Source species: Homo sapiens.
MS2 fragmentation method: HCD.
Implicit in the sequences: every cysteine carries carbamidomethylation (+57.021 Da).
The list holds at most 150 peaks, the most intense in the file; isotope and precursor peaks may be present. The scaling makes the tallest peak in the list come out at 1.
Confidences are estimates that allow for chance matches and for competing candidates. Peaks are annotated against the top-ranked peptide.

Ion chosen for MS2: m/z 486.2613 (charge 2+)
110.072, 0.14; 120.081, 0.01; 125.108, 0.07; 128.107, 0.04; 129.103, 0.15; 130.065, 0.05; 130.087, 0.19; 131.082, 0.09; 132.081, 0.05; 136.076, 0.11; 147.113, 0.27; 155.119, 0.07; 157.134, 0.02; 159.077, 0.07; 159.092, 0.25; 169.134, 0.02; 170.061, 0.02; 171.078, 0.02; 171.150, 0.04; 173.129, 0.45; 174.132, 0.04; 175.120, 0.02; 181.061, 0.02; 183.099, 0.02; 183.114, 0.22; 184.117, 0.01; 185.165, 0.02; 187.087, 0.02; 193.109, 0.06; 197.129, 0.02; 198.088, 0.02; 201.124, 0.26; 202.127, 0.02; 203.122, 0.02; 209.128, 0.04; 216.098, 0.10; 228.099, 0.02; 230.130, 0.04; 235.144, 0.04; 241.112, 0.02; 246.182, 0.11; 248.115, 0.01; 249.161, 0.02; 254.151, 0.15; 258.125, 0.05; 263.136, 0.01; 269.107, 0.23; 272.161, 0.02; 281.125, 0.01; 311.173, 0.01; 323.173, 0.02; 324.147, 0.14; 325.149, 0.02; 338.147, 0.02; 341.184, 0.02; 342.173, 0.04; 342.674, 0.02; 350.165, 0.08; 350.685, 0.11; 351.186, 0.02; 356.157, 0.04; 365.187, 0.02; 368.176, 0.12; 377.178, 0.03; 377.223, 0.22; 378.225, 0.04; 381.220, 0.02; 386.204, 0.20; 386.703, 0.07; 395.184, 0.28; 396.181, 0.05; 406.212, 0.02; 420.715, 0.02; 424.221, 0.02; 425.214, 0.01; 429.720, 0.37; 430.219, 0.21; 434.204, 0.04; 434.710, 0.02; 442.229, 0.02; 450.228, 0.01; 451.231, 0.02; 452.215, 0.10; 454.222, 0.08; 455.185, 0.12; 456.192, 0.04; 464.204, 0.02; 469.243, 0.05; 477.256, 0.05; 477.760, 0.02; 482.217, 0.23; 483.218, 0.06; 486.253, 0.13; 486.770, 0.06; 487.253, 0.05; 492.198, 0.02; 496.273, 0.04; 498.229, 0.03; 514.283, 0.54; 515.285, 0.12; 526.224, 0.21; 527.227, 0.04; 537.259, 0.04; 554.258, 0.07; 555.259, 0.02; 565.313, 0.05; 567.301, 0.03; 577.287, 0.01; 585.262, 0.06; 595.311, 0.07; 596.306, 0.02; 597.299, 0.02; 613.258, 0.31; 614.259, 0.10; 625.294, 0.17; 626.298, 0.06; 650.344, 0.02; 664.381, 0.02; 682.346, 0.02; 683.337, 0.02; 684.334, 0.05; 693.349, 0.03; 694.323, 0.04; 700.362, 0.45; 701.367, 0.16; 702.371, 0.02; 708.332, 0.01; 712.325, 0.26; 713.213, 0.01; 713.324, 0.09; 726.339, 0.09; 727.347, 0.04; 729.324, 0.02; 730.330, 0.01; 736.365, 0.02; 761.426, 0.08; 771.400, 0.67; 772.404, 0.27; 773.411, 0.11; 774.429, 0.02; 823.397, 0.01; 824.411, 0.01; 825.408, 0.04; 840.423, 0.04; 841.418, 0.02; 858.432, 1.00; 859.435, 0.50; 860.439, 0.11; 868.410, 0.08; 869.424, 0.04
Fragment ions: 110.072 immonium H, 129.103 y1-H2O, 130.087 y1-NH3, 131.082 SA-CO internal, 147.113 y1, 159.077 SA internal, 159.092 immonium W, 173.129 a2, 174.132 a2 isotope, 183.114 b2-H2O, 184.117 b2-H2O isotope, 201.124 b2, 202.127 b2 isotope, 230.130 AW-CO internal, 241.112 HM-CO internal, 246.182 y2, 254.151 b3-H2O, 258.125 AW internal, 269.107 HM internal, 272.161 b3, 324.147 WH internal, 325.149 WH internal isotope, 342.173 y5-NH3 2+, 342.674 y5-NH3 2+ isotope, 350.685 y5 2+, 351.186 y5 2+ isotope, 368.176 HMV internal, 377.223 y3, 378.225 y3 isotope, 386.204 y6 2+, 386.703 y6 2+ isotope, 395.184 AWH internal, 420.715 y7-H2O 2+, 429.720 y7 2+, 430.219 y7 2+ isotope, 455.185 WHM internal, 456.192 WHM internal isotope, 477.256 prec-H2O 2+, 477.760 prec-H2O 2+ isotope, 482.217 SAWH internal, 483.218 SAWH internal isotope, 496.273 y4-H2O, 514.283 y4, 515.285 y4 isotope, 526.224 AWHM internal, 527.227 AWHM internal isotope, 554.258 WHMV internal, 555.259 WHMV internal isotope, 577.287 b5-H2O, 683.337 y5-NH3, 700.362 y5, 701.367 y5 isotope, 702.371 y5 2nd isotope, 708.332 b6-H2O, 726.339 b6, 727.347 b6 isotope, 771.400 y6, 772.404 y6 isotope, 773.411 y6 2nd isotope, 825.408 b7, 840.423 y7-H2O, 858.432 y7, 859.435 y7 isotope, 860.439 y7 2nd isotope
Suggested sequence: LSAWHMVK
Probability correct: 99%
Modifications: none
Chemical formula: C45H70N12O10S
Monoisotopic mass: 970.5059 Da
Precursor error: +2.3 ppm
Intensity explained: 72%
Backbone bonds with an ion: 7 of 7
Protein: E3 ubiquitin-protein ligase RNF135 (RNF135, Q8IUD6)
Precursor neutral mass: 970.508 Da
Residues whose order the peaks leave open: none